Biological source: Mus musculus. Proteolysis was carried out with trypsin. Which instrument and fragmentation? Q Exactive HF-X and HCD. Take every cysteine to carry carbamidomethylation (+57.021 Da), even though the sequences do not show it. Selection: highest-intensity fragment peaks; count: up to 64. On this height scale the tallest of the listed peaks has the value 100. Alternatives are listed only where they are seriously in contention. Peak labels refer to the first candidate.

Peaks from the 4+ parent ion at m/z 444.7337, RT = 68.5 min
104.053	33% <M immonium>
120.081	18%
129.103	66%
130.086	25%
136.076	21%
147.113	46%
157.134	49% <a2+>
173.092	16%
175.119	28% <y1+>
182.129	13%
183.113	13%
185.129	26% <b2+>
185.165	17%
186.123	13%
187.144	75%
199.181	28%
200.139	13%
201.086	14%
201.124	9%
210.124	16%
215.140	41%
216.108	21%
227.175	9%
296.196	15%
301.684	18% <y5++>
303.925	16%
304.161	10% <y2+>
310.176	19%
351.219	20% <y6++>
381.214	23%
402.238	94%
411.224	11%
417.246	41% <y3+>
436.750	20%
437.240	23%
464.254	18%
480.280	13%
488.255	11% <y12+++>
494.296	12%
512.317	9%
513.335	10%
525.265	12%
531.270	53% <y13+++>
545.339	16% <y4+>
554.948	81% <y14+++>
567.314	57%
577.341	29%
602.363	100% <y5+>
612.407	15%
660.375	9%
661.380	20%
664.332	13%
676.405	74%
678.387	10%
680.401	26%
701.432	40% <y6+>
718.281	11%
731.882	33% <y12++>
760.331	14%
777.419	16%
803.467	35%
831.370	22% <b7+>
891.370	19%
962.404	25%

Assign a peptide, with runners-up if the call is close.
LAEMDRDLMVGKLER 99%

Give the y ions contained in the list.
y1, y2, y3, y4, y5, y6, y12, y13 and y14.

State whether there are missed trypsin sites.
Yes, 2: after R6 and K12.

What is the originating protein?
Protein LZIC (Lzic, Q8K3C3), residues 110 to 124.

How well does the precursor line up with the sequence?
The m/z calculates to 444.7340, so the error is -0.7 ppm.